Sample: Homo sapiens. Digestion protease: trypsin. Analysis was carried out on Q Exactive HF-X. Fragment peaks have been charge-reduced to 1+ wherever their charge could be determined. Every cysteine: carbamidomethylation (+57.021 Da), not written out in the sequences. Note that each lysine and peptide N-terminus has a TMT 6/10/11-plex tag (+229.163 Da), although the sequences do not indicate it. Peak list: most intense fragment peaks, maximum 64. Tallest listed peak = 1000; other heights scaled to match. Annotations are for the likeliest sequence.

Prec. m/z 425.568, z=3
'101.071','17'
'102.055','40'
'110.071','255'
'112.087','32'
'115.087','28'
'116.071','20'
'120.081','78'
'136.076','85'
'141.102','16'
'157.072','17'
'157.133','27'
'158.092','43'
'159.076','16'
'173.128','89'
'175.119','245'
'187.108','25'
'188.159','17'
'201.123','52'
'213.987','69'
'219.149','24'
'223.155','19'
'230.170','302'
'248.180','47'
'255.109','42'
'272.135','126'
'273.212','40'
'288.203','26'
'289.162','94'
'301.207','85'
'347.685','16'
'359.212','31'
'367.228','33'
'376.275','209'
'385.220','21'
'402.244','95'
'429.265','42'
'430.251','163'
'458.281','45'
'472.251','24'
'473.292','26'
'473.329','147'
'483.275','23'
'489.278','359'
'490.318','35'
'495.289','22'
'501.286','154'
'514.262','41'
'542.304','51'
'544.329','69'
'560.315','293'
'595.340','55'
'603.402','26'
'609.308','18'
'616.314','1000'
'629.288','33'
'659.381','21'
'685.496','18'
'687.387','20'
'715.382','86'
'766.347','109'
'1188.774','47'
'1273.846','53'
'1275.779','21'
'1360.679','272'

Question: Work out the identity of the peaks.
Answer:
* 175.12 = y1 +R
* 289.16 = y2 +N
* 402.24 = y3 +L
* 489.28 = y4 +S
* 560.32 = y5 +A
* 659.38 = y6 +V
* 301.21 = b1 +A
* 430.25 = b2 +E
* 501.29 = b3 +A
* 616.31 = b4 +D
* 715.38 = b5 +V
* 158.09 = y1-NH3
* 272.14 = y2-NH3
* 385.22 = y3-NH3
* 472.25 = y4-NH3
* 542.30 = y5-H2O
* 483.28 = b3-H2O
* 273.21 = a1
* 473.29 = a3
* 687.39 = a5
* 159.08 = internal-AS
* 173.13 = internal-SL-CO
* 201.12 = internal-SL
* 102.06 = imm. E
* 112.09 = imm. R-NH3
* 230.17 = intact tag

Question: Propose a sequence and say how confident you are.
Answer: AEADVASLNR
Chance of being right: 0.99